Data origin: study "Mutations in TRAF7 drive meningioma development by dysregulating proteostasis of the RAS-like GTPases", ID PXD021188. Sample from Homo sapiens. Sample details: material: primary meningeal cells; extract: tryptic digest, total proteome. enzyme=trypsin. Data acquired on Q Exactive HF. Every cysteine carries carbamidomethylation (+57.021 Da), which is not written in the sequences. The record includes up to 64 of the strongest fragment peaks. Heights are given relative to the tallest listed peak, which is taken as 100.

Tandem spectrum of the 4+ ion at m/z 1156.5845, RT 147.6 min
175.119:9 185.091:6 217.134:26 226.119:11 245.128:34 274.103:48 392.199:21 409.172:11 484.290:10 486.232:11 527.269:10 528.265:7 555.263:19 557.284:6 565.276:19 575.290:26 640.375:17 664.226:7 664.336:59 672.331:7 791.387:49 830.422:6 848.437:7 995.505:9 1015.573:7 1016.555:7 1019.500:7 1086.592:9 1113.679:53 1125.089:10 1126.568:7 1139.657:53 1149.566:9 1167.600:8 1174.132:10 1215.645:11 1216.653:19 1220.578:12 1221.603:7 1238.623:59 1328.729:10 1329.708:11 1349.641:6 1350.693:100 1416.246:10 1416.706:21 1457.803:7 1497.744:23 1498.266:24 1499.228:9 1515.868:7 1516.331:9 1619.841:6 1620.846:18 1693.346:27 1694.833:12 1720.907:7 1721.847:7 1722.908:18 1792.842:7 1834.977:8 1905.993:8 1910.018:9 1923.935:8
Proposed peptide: IQHADVPSFATAPFFYMPQQVAYTLLWPLRDLDTGEEVTR - 90%
Modifications: none | Monoisotopic mass: 4622.2944 Da | Share of listed intensity explained: 53% | Backbone bonds with an ion: 13 of 39 | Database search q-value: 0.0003 | Taxon: Homo sapiens | Order not shown by the fragments: I1-D5, P7-S8, A10-T11, P13-F15, P18-Q20, V21-D31, L32-D33, T34-T39
Matched peaks: 175.119 (y1), 791.387 (y7), 1019.500 (y9), 1174.132 (y20++), 1350.693 (y23++), 1416.246 (y24++), 1497.744 (y25++), 1693.346 (y28++), 565.276 (b5), 664.336 (b6), 848.437 (b8), 995.505 (b9), 1167.600 (b11), 1238.623 (b12), 1792.842 (b16), 1923.935 (b17), 672.331 (y6-H2O), 830.422 (b8-H2O), 1149.566 (b11-H2O), 575.290 (b11-H2O++), 1221.603 (b12-NH3), 185.091 (internal PS), 217.134 (internal PF-CO), 226.119 (internal PQ), 245.128 (internal PF), 392.199 (internal PFF), 555.263 (internal PFFY)
Apparently also in the isolation window: TGDYPSLSATDIQVLALTYQLEAEFVGVSHLK, 3+, precursor 1155.93. Ions: 274.103 (b3), 484.290 (y4), 640.375 (y6), 1086.592 (y10), 1215.645 (y11), 1328.729 (y12), 1619.841 (y14)